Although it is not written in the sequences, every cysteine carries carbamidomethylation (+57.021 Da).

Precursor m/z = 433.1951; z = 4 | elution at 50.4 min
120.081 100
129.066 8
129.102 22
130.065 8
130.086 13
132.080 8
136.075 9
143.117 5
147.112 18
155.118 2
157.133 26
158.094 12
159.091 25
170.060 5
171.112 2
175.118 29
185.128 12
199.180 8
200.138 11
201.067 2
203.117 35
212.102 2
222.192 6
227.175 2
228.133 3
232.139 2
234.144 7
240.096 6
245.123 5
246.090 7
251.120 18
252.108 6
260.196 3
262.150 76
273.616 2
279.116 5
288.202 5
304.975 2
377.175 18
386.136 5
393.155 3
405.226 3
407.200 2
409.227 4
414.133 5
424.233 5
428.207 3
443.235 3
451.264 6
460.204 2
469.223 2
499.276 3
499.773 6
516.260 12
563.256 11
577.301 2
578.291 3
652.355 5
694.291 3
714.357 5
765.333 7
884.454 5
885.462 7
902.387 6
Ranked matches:
1) FMNLANHHAMWN[Deamidated]SR (near certain, 99%)
PTMs: deamidation on N12 | Formula: C75H108N24O20S2 | Precursor mass error: -5.8 ppm | Share of listed intensity explained: 59% | Backbone bonds with an ion: 9 of 13 | Protein match: Proteasome adapter and scaffold protein ECM29 (Ecpas, Q6PDI5) | Protein positions: 1080-1093 | Species: Mus musculus | Order not fixed by the main ion series: F1-M2, L4-H7
Assignments: y1 +R = 175.118, y2 +S = 262.150, y3 +N[Deamidated] = 377.175, y4 +W = 563.256, y5 +M = 694.291, y6 +A = 765.333, y7 +H = 902.387, b2 +FM = 279.116, b3 +N = 393.155, y1-NH3 = 158.094, y2-NH3 = 245.123, y4-NH3 2+ = 273.616, a2 = 251.120, internal-LA-CO = 157.133, internal-LA = 185.128, internal-NL-CO = 200.138, internal-NL = 228.133, internal-MN = 246.090, internal-NH = 252.108, internal-ANHH = 460.204, Imm-F = 120.081, Imm-W = 159.091

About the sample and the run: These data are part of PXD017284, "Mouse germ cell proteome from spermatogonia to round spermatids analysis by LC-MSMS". This one is from Mus musculus. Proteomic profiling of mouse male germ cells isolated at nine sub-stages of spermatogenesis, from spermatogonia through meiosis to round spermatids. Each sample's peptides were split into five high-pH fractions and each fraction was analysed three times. Conditions of this sample: material: male germ cells; fraction: fraction 4. Proteins were cut into peptides with trypsin. Mass spectrometer Q Exactive HF, fragmentation HCD.